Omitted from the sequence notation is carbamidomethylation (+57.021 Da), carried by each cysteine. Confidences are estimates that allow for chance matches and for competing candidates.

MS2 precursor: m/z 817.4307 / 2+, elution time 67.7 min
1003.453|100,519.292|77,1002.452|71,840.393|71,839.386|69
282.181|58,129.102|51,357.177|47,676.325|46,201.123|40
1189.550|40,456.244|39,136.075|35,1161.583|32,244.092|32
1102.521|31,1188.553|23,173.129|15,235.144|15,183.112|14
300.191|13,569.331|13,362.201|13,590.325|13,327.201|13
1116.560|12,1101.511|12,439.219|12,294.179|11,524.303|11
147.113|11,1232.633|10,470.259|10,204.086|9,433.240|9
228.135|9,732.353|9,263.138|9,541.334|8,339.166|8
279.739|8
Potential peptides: {"KTTAASGDLAQAPGAFK": 0.90}
PTMs: none
Chemical formula: C71H116N20O24
Theoretical neutral mass: 1632.8471 Da
Matched intensity: 22%
Cleavages seen: 7 of 16
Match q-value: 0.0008
Taxon: Mus musculus
Fragment annotation: y1-H2O (129.102); y1 (147.113); y2 (294.179); b5-NH3 (456.244); y5 (519.292); y6 (590.325); b8 (732.353); y12 (1161.583); y13 (1232.633)

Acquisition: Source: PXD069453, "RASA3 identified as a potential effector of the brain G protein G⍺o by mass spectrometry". Source species: Mus musculus. Recorded for this sample: material: whole brain lysate immunoprecipitate; treatment: anti-Gαo IP, GTPγS; dose: 100 µM nucleotide; extract: gel plug in-gel tryptic digest. Protease for the digest: trypsin. Instrument for these spectra: Q Exactive Plus.